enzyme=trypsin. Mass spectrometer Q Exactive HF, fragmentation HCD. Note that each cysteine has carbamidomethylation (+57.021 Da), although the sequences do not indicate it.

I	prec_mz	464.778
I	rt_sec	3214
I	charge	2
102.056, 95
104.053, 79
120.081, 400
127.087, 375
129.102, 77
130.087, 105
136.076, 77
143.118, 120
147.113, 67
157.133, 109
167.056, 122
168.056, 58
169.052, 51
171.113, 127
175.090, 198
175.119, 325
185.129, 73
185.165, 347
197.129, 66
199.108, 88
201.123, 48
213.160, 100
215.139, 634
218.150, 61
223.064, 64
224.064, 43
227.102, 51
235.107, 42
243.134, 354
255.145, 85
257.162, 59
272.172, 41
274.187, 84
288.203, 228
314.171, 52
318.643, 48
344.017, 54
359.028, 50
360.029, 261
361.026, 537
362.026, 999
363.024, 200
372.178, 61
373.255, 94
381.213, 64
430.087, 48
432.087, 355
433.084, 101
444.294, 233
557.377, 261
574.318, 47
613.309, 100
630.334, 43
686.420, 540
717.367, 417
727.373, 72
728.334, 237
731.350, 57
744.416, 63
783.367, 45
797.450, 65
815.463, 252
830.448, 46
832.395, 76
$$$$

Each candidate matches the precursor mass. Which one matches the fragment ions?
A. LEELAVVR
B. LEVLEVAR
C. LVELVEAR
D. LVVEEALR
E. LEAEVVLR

Selected: A, LEELAVVR.

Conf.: very strong, 99%
Peak labels: y1+ at 175.119; y2+ at 274.187; y3+ at 373.255; y4+ at 444.294; y5+ at 557.377; y6+ at 686.420; y7+ at 815.463; b2+ at 243.134; b3+ at 372.178; y2-NH3+ at 257.162; y7-H2O+ at 797.450; a2+ at 215.139; int ELA at 314.171; Imm-E at 102.056